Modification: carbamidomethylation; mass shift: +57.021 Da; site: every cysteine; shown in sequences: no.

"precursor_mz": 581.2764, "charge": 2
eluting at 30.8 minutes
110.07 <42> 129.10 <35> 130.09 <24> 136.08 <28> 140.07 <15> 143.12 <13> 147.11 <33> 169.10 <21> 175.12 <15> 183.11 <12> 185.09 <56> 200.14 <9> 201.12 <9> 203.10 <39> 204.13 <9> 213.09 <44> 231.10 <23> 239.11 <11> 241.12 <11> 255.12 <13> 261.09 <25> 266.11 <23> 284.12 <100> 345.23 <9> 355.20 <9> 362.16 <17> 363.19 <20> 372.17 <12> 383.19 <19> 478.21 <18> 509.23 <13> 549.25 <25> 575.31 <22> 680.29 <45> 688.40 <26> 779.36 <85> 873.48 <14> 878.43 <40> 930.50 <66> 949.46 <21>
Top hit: DPAVVMADSEK (99%)
Mods: none | Monoisotopic mass: 1160.5383 Da | Mass error: -0.1 ppm | Matched intensity: 58% | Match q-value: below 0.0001 | Neutral mass: 1160.538 Da
Peak labels: 284.12 = b(3)+, 779.36 = y(7)+, 185.09 = a(2)+, 680.29 = y(6)+, 213.09 = b(2)+, 878.43 = y(8)+, 129.10 = y(1)-H2O+, 147.11 = y(1)+, 549.25 = y(5)+, 130.09 = y(1)-NH3+, 266.11 = b(3)-H2O+, 949.46 = y(9)+, 169.10 = int PA, 363.19 = y(3)+, 383.19 = b(4)+, 478.21 = y(4)+, 355.20 = a(4)+

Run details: Percoll-gradient chloroplasts from rosette leaves; lysis with PreOmics iST buffer, S-trap trypsin digestion; nanoLC (EASY-nLC 1200, Aurora 25 cm C18, 160 min gradient) on Q Exactive HF, positive ESI, data-dependent top-12 MS/MS; label-free quantification. Experimental condition: organism: Arabidopsis thaliana; strain: Col-0; material: purified chloroplasts from rosette leaves; time: about 9 weeks after sowing; medium: potting mix, short day (10 h light); extract: PreOmics iST lysis, S-trap tryptic digest. Cleaved with trypsin. Instrument: Q Exactive HF; fragmentation: HCD.